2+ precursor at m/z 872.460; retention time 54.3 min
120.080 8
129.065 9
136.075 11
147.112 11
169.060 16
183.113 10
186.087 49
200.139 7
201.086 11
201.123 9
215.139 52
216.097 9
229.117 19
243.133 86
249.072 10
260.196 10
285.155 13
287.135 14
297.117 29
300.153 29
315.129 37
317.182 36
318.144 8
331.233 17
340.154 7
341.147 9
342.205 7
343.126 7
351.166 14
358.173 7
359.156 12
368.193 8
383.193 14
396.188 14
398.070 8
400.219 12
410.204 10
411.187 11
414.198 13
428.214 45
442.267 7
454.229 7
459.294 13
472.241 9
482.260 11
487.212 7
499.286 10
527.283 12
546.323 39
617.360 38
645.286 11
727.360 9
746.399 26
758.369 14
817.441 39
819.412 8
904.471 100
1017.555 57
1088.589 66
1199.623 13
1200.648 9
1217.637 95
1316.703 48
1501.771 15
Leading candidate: LEGQVEALSAEASQALK, 99%
Molecular formula: C74H126N20O28
Bond coverage: 15 of 16
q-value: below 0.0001
Protein match: Golgin A3 (GOLGA3, A0A8C0PBI3)
Organism: Canis lupus
Ion assignments: [(904.47, "y9"), (1217.64, "y12"), (243.13, "b2"), (1088.59, "y11"), (1017.56, "y10"), (215.14, "a2"), (186.09, "GQ internal"), (1316.70, "y13"), (428.21, "b4"), (546.32, "y5"), (817.44, "y8"), (617.36, "y6"), (315.13, "EGQ internal"), (300.15, "b3"), (297.12, "EGQ-H2O internal"), (746.40, "y7"), (229.12, "VE internal"), (331.23, "y3"), (1501.77, "y15"), (287.14, "ASQ internal"), (459.29, "y4"), (285.16, "GQV internal"), (1199.62, "y12-H2O"), (414.20, "EGQV internal"), (400.22, "y8-H2O(2+)"), (527.28, "b5"), (359.16, "SAEA internal"), (411.19, "b4-NH3"), (147.11, "y1"), (201.09, "EA internal"), (499.29, "a5"), (410.20, "b4-H2O"), (183.11, "LS-H2O internal"), (260.20, "y2"), (727.36, "b7"), (216.10, "SQ internal"), (201.12, "LS internal"), (442.27, "y4-NH3"), (358.17, "ASQA internal")]

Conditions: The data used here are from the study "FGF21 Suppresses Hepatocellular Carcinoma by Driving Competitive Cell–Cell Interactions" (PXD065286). Sample source (organism): Canis lupus familiaris. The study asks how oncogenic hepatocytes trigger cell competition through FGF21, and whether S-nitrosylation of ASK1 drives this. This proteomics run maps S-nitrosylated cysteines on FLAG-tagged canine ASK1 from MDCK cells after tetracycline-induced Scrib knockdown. MDCK cells with Tet-induced Scrib shRNA, biotin-switch assay, S-nitrosylated cysteines labelled with iodoTMT, anti-FLAG immunoprecipitation of ASK1, tryptic digestion, LC-MS/MS on Q Exactive. Experimental condition: strain: MDCK; material: cells; genotype: FLAG-tagged ASK1 stable expression with tetracycline-inducible Scrib shRNA; extract: biotin switch, anti-FLAG immunoprecipitation of ASK1, trypsin digest. Digestion: trypsin. Instrument of acquisition: Q Exactive.